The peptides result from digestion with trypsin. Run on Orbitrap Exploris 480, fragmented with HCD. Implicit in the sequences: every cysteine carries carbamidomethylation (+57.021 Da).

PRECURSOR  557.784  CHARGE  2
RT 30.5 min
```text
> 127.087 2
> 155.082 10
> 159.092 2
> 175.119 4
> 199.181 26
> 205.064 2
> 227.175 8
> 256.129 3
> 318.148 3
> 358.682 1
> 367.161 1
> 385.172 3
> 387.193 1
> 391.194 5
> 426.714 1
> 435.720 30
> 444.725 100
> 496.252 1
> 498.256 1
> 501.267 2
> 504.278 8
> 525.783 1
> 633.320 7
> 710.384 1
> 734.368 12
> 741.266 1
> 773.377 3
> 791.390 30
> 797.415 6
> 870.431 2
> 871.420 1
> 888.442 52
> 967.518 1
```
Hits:
#1 M(+15.99)GISTIASYR (high)
Modifications: oxidation on M1; Chemical formula: C47H79N13O16S; Monoisotopic mass: 1113.5488 Da; Matched intensity: 6%; Cleavages seen: 6 of 9; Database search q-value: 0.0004
Fragment ions: 175.119 y1 | 205.064 b2 | 318.148 b3 | 496.252 y4 | 525.783 precursor-64^2 | 710.384 y6 | 797.415 y7 | 967.518 y9
Further peaks fit a co-eluting peptide: LLPGTELSER (2+, m/z 557.81): 227.175 b2 | 391.194 y3 | 504.278 y4 | 633.320 y5 | 734.368 y6 | 791.390 y7 | 888.442 y8